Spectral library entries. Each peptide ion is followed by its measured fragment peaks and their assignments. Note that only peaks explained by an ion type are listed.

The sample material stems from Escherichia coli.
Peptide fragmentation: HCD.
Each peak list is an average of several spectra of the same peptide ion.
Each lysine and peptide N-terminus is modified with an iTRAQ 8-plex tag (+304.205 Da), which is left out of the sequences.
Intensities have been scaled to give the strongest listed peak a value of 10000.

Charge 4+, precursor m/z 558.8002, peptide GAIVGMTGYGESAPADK
102.055   1549 Imm-E, 104.053   3738 Imm-M, 136.076   8750 Imm-Y, 141.103   4539 internal AP-CO, 169.098   2227 internal AP,
187.072   2031 internal GE, 193.098   1405 internal GY-CO, 221.092   1373 internal GY, 305.210   2068 tag ion, 362.232   2502 b1,
367.721   5361 y4 2+, 405.273   2268 a2, 433.269   9912 b2, 451.316   8018 y1, 518.359   1902 a3,
546.354   10000 b3, 566.344   6509 y2, 637.382   6133 y3, 645.423   3079 b4, 702.444   5103 b5,
734.434   5776 y4
Confidence in the match: very strong

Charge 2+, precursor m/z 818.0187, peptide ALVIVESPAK
305.211   4150 tag ion, 376.248   10000 b1, 451.317   3862 y1, 461.339   1350 a2, 489.333   6812 b2,
560.407   1202 a3, 588.402   7847 b3, 619.407   3638 y3, 701.487   4463 b4, 706.443   2458 y4,
800.558   1655 b5, 835.483   1312 y5, 929.598   1232 b6, 934.552   1825 y6, 1047.638   1635 y7
Confidence in the match: very strong

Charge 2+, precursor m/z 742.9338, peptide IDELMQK
104.053   1827 Imm-M, 305.211   5505 tag ion, 390.299   1696 a1, 418.295   8392 b1, 451.317   6063 y1,
533.323   10000 b2, 562.352   1348 y2-NH3, 579.376   1632 y2, 662.365   6791 b3, 710.417   2756 y3,
747.456   1310 a4, 775.449   5331 b4, 823.503   1318 y4, 906.491   3109 b5, 952.543   2195 y5,
1034.550   2298 b6, 1067.572   3304 y6
Confidence in the match: very strong

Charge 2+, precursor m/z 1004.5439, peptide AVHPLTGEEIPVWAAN
110.072   1758 Imm-H, 133.062   2015 y1, 159.092   6328 Imm-W, 169.134   3796 internal PV-CO, 187.073   980 y2-NH3,
197.130   4114 internal PV, 204.099   2050 y2, 230.130   999 internal WA-CO, 258.126   2815 internal WA, 259.094   1064 internal EE,
305.210   1211 tag ion, 329.163   1407 internal WAA, 376.248   3447 b1, 383.210   2561 internal PVW, 454.247   3206 internal PVWA,
475.318   3799 b2, 525.285   1115 internal PVWAA, 555.318   2959 b8 2+, 584.383   1887 a3, 612.378   7124 b3,
619.840   10000 b9 2+, 657.335   898 y6, 676.382   4797 b10 2+, 724.907   1058 b11 2+, 1109.622   957 b8,
1238.676   3843 b9, 1323.755   1073 a10, 1351.760   2957 b10
Confidence in the match: very strong